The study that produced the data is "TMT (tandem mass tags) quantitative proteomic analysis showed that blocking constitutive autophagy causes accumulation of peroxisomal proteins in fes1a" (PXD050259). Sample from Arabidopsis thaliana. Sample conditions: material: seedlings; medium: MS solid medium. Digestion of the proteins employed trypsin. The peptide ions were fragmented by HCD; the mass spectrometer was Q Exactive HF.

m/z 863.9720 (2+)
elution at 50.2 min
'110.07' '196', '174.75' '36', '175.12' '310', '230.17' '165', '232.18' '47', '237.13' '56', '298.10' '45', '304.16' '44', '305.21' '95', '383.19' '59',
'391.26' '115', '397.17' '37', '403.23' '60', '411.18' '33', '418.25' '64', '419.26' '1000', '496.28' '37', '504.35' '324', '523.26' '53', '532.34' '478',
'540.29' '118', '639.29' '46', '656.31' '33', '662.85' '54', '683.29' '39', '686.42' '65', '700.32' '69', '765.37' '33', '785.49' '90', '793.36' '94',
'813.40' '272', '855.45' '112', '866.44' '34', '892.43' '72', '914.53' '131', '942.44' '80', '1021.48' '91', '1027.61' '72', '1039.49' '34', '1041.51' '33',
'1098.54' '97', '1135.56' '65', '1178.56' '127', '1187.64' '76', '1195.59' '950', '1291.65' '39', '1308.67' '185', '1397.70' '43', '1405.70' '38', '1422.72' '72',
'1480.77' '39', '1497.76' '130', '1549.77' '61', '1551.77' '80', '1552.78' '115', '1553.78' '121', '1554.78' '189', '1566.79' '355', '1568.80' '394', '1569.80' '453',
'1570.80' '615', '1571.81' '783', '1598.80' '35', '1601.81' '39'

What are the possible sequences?
(+304.21)-NLPGVELC(+57.02)HVER
ID confidence: 0.90
Also possible: n/a

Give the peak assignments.
immonium H 110.07 | y(1) 175.12 | int HV 237.13 | int C(+57.02)H 298.10 | y(2) 304.16 | tag ion 305.21 | int PGVE 383.19 | a(1) 391.26 | int C(+57.02)HV 397.17 | y(3) 403.23 | int LC(+57.02)H 411.18 | b(1) 419.26 | int PGVEL 496.28 | a(2) 504.35 | y(4)-NH3 523.26 | b(2) 532.34 | y(4) 540.29 | int PGVELC(+57.02) 656.31 | b(9)(2+) 662.85 | y(5)-NH3 683.29 | b(4) 686.42 | y(5) 700.32 | b(5) 785.49 | y(6) 813.40 | p-NH3(2+) 855.45 | b(6) 914.53 | y(7) 942.44 | b(7) 1027.61 | y(8) 1041.51 | y(9) 1098.54 | y(10)-NH3 1178.56 | b(8) 1187.64 | y(10) 1195.59 | y(11)-NH3 1291.65 | y(11) 1308.67

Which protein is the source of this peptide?
Large ribosomal subunit protein uL4y (RPL4D, P49691), residues 230 to 241 (shared; other genes: 7).

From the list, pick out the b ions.
b1, b2, b4, b5, b6, b7, b8 and b9.

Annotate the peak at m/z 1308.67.
The peak at m/z 1308.67 is assigned to y(11), which represents the last 11 residues (LPGVELCHVER), charge 1+.

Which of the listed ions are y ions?
y1, y2, y3, y4, y5, y6, y7, y8, y9, y10 and y11.